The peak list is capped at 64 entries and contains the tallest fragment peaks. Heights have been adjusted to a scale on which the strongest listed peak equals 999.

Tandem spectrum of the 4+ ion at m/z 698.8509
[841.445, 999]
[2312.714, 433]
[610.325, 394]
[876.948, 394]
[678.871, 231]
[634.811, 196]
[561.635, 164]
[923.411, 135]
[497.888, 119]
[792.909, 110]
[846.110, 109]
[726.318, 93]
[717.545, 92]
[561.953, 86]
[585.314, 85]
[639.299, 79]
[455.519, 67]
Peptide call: EQPHFSQSVAPDIHSSGSLSQEIRR
Assignment confidence: probable, 90%
Close rivals: n/a
Elemental formula: C118H186N38O41
Matched intensity: 58%
Bonds covered: 6 of 24
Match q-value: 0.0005
Observed mass: 2791.374 Da
Order taken from the database: E1-F5, Q7-V9, D12-H14, S15-R25
Fragment ions: y11++ 610.325, b5 639.299, b6 726.318, y14++ 792.909, y15++ 841.445, y16++ 876.948, b8-H2O 923.411

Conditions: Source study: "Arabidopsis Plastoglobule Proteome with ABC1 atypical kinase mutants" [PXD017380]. The sample comes from Arabidopsis thaliana. Conditions of this sample: strain: Col-0; time: 2.5 weeks growth; medium: soil, 16 hour photoperiod. Proteolysis: trypsin. The mass spectrometer used for acquisition was Q Exactive.